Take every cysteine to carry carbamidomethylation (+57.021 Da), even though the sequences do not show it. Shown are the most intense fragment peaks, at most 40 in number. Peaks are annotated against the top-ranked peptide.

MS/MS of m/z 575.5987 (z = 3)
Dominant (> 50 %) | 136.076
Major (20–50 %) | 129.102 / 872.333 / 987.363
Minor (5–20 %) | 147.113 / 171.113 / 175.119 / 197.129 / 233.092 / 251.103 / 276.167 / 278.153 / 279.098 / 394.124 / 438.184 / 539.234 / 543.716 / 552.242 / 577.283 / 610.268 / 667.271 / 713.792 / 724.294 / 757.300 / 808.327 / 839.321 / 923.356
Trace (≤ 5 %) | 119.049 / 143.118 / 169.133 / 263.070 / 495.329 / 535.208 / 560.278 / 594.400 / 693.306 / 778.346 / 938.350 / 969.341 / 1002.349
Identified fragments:
  175.119 y1 +R
  276.167 y2 +T
  552.242 y4 +EM[Oxidation]
  667.271 y5 +D
  724.294 y6 +G
  839.321 y7 +D
  1002.349 y8 +M[Dioxidation]
  713.792 y12(2+)
  171.113 b2 +VA
  495.329 b5 +KPV
  594.400 b6 +V
  938.350 y8-CH4SO
  143.118 a2
Top hit: VAKPVVEM[Dioxidation]DGDEM[Oxidation]TR
Assignment confidence: 90%
Modifications: dioxidation on M8 and oxidation on M13; Elemental formula: C69H117N19O28S2; Calculated mass: 1723.7757 Da; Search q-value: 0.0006; Protein match: Isocitrate dehydrogenase [NADP], mitochondrial (IDH2, P48735); Location: 46-60; Order taken from the database: V1-A2, P4-V5, E12-M13

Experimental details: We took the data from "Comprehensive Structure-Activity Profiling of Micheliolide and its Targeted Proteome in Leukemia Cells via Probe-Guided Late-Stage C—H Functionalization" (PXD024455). Sample origin: Homo sapiens. Sample details: strain: M9-ENL1; material: cell lysate; extract: neutravidin pull-down with biotinylated micheliolide probe. The proteins had been digested by trypsin. Measured on Q Exactive Plus (HCD).